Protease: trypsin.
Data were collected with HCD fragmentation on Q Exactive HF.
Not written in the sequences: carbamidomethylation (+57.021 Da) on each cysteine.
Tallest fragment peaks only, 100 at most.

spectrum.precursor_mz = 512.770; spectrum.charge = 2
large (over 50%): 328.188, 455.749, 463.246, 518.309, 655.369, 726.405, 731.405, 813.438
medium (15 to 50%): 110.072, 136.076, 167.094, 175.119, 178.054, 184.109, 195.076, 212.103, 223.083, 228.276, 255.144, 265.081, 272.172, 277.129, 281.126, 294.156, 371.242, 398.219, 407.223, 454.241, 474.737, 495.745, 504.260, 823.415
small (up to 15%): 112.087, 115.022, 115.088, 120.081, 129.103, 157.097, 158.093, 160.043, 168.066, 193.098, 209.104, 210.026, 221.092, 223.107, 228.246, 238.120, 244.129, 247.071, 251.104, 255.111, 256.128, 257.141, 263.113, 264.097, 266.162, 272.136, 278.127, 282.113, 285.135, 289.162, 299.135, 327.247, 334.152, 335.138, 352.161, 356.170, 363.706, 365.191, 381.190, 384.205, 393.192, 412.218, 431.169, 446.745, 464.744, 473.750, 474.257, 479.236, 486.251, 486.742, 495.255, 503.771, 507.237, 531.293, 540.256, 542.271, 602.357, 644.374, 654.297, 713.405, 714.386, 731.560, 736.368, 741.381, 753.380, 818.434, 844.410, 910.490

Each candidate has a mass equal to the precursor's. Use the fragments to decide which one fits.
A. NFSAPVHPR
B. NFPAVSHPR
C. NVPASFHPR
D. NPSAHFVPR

NPSAHFVPR, choice D. How many b and y ions match? 5 for A, 5 for B, 5 for C and 16 for D.

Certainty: 99%
Fragment annotation: y(1) 175.119, y(2) 272.172, y(3) 371.242, y(4) 518.309, y(5) 655.369, y(5) 2+ 328.188, y(6) 726.405, y(6) 2+ 363.706, y(7) 813.438, y(7) 2+ 407.223, y(8) 910.490, y(8) 2+ 455.749, b(2) 212.103, b(3) 299.135, b(5) 507.237, b(6) 654.297, y(1)-NH3 158.093, y(2)-NH3 255.144, y(7)-H2O 2+ 398.219, y(8)-H2O 2+ 446.745, b(2)-NH3 195.076, b(3)-H2O 281.126, b(4)-H2O 352.161, a(2) 184.109, a(5) 479.236, prec-NH3 2+ 504.260, int(AH) 209.104, int(PSA-H2O) 238.120, int(PSA) 256.128, int(HF-CO) 257.141, int(HF) 285.135, int(AHF) 356.170, int(HFV) 384.205, int(PSAHF) 540.256, Imm-H 110.072, Imm-R-NH3 112.087, Imm-F 120.081